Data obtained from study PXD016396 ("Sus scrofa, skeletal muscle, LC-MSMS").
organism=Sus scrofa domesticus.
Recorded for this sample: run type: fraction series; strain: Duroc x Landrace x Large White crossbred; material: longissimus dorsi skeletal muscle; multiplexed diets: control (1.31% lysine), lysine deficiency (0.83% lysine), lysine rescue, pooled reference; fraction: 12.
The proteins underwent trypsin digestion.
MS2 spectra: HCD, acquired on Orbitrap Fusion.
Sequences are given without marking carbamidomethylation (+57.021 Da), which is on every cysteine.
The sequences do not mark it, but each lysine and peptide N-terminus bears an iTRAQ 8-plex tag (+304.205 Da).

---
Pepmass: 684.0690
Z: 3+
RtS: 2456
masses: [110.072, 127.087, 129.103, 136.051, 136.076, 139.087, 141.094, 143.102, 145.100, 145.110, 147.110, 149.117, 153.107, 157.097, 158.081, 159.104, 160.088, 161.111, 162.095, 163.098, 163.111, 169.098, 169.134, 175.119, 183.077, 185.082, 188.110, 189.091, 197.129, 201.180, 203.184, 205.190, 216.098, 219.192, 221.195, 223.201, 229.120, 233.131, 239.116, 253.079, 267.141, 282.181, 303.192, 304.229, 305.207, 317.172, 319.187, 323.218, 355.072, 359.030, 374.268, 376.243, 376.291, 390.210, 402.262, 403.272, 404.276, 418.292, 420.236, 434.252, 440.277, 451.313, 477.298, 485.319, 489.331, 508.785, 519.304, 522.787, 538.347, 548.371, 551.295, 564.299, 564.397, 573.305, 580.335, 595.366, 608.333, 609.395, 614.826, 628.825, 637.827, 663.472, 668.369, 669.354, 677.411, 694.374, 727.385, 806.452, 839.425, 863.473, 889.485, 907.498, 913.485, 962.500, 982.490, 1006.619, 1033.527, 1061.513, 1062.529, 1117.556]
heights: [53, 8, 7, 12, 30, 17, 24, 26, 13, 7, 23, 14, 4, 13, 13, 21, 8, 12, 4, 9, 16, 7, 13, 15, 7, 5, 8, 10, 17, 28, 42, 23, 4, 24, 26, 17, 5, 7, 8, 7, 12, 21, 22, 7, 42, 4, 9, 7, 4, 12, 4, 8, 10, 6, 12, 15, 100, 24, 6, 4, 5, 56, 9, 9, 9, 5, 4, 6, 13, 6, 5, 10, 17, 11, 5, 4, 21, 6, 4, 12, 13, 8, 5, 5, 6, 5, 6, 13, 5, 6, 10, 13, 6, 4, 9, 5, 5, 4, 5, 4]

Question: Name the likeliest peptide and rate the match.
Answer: IATSETHTELVIK, 99%

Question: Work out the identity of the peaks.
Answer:
451.313: y1
564.397: y2
663.472: y3
418.292: b1
489.331: b2
677.411: b4
806.452: b5
907.498: b6
522.787: b7++
573.305: b8++
637.827: b9++
694.374: b10++
889.485: b6-H2O
564.299: b8-H2O++
628.825: b9-H2O++
110.072: imm H

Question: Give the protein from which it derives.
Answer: Titin (A0A480SN35), residues 24958 to 24970 (not unique: other genes encoding it, 18).